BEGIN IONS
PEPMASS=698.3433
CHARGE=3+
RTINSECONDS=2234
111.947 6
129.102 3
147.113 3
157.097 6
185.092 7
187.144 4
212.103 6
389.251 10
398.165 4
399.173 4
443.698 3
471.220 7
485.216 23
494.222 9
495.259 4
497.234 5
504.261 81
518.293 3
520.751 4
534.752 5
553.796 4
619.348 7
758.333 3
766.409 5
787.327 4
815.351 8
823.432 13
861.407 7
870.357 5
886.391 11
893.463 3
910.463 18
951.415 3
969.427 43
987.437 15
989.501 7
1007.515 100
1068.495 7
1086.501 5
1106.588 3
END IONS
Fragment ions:
147.113  y(1)+
389.251  y(2)+
518.293  y(3)+
766.409  y(5)+
823.432  y(6)+
910.463  y(7)+
1007.515  y(8)+
504.261  y(8)++
1106.588  y(9)+
553.796  y(9)++
497.234  b(5)+
758.333  b(8)+
815.351  b(9)+
886.391  b(10)+
987.437  b(11)+
1086.501  b(12)+
129.102  y(1)-H2O+
989.501  y(8)-H2O+
495.259  y(8)-H2O++
969.427  b(11)-H2O+
1068.495  b(12)-H2O+
157.097  internal PS-CO
185.092  internal PS
212.103  internal PN
398.165  internal PNDA
Leading candidate: VPNDASSSGATVPSGFTEK(gg)K (prob. 99%)
Molecular formula: C88H141N25O34
Theoretical neutral mass: 2092.0073 Da
Error: +0.4 ppm
Matched intensity: 80%
Precursor neutral mass: 2092.008 Da

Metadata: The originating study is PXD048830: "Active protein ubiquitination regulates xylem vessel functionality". Sample origin: Arabidopsis thaliana. Sample conditions: material: seedling; treatment: dexamethasone (DEX); dose: 10 uM; time: 6 h; medium: Murashige and Skoog medium; extract: ubiquitin remnant (K-ε-GG) peptide immunoprecipitation. Enzymatic digestion was performed using trypsin. Setup: Q Exactive Plus, HCD.